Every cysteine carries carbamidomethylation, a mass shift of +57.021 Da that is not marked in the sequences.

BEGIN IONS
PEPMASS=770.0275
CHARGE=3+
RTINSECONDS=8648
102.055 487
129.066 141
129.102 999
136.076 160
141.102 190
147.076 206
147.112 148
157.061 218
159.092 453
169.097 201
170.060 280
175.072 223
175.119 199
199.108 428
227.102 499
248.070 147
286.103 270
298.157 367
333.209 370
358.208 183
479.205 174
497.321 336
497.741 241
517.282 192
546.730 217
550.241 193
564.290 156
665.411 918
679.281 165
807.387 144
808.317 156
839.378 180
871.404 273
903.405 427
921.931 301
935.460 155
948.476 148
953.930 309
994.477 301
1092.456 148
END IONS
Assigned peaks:
147.11 y1
358.21 y3
1092.46 y9
546.73 y9^2+
129.10 y1-18
564.29 y5-98
994.48 y9-98
497.74 y9-98^2+
948.48 y17-98^2+
298.16 b2-17
102.06 immonium E
159.09 immonium W
Possible sequences:
1. WKELSKEDLSPAFDHS[Phospho]PNK [strong]
Modified residues: phosphorylation on S16
Monoisotopic mass: 2307.0573 Da
Cleavages seen: 3 of 18
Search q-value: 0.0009
Protein match: Tyrosine-protein phosphatase non-receptor type 2 (PTPN2, P17706)
Precursor neutral mass: 2307.061 Da
Order not fixed by the main ion series: W1-S10, P11-S16, P17-N18

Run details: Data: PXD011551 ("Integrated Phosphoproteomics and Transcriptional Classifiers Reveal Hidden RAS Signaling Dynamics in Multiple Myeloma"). The biological material was derived from Homo sapiens. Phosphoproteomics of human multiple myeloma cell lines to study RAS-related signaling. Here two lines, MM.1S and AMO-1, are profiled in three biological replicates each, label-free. Sample conditions: health: multiple myeloma; strain: MM.1S; extract: phosphopeptide enrichment (Fe3+-IMAC). Protease for the digest: trypsin. Instrument = Q Exactive Plus; fragmentation = HCD.